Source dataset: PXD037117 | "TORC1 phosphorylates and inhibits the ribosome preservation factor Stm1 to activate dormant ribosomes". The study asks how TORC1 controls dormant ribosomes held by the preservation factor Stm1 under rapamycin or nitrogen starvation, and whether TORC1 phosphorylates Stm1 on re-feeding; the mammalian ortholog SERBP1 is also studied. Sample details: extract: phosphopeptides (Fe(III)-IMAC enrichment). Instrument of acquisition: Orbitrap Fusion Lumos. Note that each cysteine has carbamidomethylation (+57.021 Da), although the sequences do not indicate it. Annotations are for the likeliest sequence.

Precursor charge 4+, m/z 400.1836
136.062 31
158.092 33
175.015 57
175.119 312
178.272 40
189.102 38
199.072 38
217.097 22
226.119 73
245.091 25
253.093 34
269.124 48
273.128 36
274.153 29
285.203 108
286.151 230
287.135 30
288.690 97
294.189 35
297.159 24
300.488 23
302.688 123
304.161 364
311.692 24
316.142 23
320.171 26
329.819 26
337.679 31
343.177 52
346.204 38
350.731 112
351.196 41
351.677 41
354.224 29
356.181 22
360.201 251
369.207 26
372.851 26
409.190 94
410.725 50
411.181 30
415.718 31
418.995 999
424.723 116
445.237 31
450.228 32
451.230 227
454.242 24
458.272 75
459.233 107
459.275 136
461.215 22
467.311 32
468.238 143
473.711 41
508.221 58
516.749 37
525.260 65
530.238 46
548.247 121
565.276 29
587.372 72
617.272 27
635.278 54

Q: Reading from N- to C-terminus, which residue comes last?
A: It is arginine (R).

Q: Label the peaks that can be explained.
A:
175.12: y1 +R
304.16: y2 +E
451.23: y3 +F
226.12: y3++
285.20: b2 +RK
189.10: b4+++ +S(ph)I
351.68: b5++ +H
409.19: b6++ +D
273.13: b6+++
473.71: b7++ +E
316.14: b7+++
158.09: y1-NH3
286.15: y2-H2O
287.14: y2-NH3
635.28: y5-NH3
354.22: b3-H3PO4
467.31: b4-H3PO4
302.69: b5-H3PO4++
360.20: b6-H3PO4++
424.72: b7-H3PO4++
468.24: b8-H3PO4++
508.22: b8-H2O++
525.26: b9-H3PO4++
253.09: HD internal

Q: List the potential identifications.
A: RKS(ph)IHDESNFER - 0.99

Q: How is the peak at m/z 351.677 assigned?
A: Peak m/z 351.677 -> b5++: the first 5 residues (RKSIH), charge 2+.